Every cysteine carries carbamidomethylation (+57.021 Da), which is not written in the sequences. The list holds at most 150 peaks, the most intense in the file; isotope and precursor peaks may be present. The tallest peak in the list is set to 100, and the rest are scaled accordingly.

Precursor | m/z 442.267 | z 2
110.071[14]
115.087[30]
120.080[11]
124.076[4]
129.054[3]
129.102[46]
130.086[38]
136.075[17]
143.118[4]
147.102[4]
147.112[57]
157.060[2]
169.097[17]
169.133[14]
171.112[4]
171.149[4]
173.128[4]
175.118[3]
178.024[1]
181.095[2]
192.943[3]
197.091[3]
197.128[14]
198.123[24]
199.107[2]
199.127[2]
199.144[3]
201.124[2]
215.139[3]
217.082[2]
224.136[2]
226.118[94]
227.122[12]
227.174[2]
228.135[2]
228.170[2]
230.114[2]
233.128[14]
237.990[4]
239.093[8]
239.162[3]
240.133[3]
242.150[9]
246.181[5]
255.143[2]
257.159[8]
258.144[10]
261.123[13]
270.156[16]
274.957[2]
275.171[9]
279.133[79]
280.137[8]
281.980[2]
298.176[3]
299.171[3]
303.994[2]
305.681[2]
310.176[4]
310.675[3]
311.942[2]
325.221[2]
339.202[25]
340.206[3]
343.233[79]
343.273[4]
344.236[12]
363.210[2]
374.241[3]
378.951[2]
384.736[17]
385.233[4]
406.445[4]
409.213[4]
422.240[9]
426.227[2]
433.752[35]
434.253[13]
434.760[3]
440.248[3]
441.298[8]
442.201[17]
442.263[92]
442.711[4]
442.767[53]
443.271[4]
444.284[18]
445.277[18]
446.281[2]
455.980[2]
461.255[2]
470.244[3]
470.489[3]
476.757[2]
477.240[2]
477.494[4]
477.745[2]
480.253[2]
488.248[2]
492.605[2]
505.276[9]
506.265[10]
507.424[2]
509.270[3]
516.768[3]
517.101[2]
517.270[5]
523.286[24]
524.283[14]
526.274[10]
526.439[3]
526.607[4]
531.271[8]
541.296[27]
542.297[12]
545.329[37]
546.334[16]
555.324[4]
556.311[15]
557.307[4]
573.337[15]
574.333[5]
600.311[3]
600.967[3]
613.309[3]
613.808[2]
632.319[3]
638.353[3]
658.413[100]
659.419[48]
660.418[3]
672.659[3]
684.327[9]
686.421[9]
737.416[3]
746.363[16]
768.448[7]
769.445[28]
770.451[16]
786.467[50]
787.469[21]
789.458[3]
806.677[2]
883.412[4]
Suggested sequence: PQITTPVK - 99%
Matched intensity: 63% | Protein: Reticulon-1 (RTN1, Q16799) | Protein's organism: Homo sapiens
Matched peaks:
129.102 → y1-H2O
130.086 → y1-NH3
147.112 → y1
169.133 → internal PV-CO
171.112 → internal TP-CO
181.095 → internal TP-H2O
197.128 → internal PV
198.123 → a2
199.107 → internal TP
199.127 → a2 iso1
215.139 → internal IT
226.118 → b2
227.122 → b2 iso1
228.170 → y2-H2O
242.150 → internal QI
246.181 → y2
298.176 → internal TPV
325.221 → y3-H2O
339.202 → b3
340.206 → b3 iso1
343.233 → y3
344.236 → y3 iso1
384.736 → y7-H2O++
422.240 → b4-H2O
433.752 → parent-NH3++
434.253 → parent-NH3++ iso1
440.248 → b4
442.263 → parent++
442.767 → parent++ iso1
443.271 → parent++ iso2
444.284 → y4
523.286 → b5-H2O
541.296 → b5
542.297 → b5 iso1
545.329 → y5
546.334 → y5 iso1
638.353 → b6
658.413 → y6
659.419 → y6 iso1
660.418 → y6 iso2
737.416 → b7
769.445 → y7-NH3
770.451 → y7-NH3 iso1
786.467 → y7
787.469 → y7 iso1

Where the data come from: The sample analysed here came from Homo sapiens. Method used for fragmentation: HCD.